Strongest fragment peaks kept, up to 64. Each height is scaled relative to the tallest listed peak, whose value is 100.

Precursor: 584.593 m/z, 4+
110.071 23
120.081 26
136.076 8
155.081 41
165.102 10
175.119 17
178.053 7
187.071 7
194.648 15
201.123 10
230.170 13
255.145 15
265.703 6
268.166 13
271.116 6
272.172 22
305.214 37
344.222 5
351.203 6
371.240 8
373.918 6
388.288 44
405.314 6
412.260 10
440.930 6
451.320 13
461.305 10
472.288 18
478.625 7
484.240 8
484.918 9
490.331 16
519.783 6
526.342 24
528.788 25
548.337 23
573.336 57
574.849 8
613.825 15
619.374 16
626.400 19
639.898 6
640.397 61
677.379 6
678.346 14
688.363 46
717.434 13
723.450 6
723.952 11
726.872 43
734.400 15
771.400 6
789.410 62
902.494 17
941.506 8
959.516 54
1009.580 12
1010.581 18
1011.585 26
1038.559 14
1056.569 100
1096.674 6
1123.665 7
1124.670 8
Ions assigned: [(1056.569, "y10"), (789.410, "y7"), (640.397, "b6 2+"), (573.336, "y5"), (959.516, "y9"), (688.363, "y6"), (155.081, "internal PG"), (305.214, "whole tag"), (528.788, "y10 2+"), (526.342, "b4 2+"), (548.337, "internal K[TMTpro]D"), (272.172, "y2"), (472.288, "y4"), (175.119, "y1"), (902.494, "y8"), (619.374, "b3"), (490.331, "b2"), (734.400, "internal GEK[TMTpro]D"), (255.145, "y2-NH3"), (1038.559, "y10-H2O"), (268.166, "internal IPG"), (717.434, "b8 2+"), (201.123, "internal TV"), (941.506, "y9-H2O"), (484.240, "internal PGLTD"), (574.849, "b5-H2O 2+"), (371.240, "y3"), (187.071, "internal GE"), (478.625, "b8 3+"), (771.400, "y7-H2O"), (405.314, "a1"), (519.783, "y10-H2O 2+"), (677.379, "internal EK[TMTpro]D")]
Rank 1: K[TMTpro]GEK[TMTpro]DIPGLTDTTVPR (85%) or [TMTpro]-KGEK[TMTpro]DIPGLTDTTVPR (10%)
Modified residues: a TMTpro tag on K1 and a TMTpro tag on K4
Chemical formula: C90[13C]14H177N23[15N]4O32
Bond coverage: 13 of 15
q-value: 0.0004
From protein: Small ribosomal subunit protein eS6 (Rps6, P62754)
Position in protein: 116-131
Observed mass: 2334.343 Da

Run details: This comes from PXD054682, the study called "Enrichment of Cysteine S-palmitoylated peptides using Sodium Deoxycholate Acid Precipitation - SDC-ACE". Organisms in this study: Acyrthosiphon pisum and Mus musculus. Proteins were cut into peptides with trypsin. Fragmentation mode: HCD.